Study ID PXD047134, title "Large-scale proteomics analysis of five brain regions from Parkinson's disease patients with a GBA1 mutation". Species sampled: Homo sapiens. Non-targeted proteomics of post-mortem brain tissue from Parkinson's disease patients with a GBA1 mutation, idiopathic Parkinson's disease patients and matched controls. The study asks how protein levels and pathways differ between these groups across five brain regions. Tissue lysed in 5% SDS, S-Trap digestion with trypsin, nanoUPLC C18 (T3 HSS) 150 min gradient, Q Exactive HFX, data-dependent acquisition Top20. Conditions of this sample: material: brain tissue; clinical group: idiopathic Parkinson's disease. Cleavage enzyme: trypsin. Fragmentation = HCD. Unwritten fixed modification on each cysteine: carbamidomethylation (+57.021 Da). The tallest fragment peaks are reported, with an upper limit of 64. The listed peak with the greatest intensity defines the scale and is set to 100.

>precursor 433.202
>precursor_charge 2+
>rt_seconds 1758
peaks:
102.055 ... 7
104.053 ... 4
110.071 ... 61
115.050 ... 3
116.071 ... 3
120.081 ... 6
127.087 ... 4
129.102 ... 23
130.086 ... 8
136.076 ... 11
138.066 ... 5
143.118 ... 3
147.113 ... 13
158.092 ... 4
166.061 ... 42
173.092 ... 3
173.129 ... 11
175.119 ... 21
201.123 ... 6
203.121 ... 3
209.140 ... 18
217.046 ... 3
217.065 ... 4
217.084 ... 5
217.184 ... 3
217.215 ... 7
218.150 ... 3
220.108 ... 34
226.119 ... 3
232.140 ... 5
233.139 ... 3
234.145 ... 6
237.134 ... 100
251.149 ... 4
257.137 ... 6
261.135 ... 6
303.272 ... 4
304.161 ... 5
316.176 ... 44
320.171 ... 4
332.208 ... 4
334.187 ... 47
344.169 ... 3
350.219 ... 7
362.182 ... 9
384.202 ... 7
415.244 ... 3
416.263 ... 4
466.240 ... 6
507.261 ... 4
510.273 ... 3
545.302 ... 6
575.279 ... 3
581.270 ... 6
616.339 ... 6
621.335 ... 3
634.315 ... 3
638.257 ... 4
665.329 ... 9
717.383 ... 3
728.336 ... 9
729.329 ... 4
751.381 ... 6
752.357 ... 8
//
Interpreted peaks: 110.071 = H immonium | 120.081 = F immonium | 136.076 = Y immonium | 158.092 = y1-NH3 | 175.119 = y1 | 232.140 = y2 | 257.137 = a2 | 466.240 = y4 | 581.270 = y5 | 728.336 = y6
Top candidate: HFDAYGR 0.99
PTMs: none
Theoretical neutral mass: 864.3879 Da
Bond coverage: 5 of 6
From protein: Teneurin-4 (TENM4, Q6N022)
Protein positions: 2144-2150
Species: Homo sapiens
Residues the ladder does not order: A4-Y5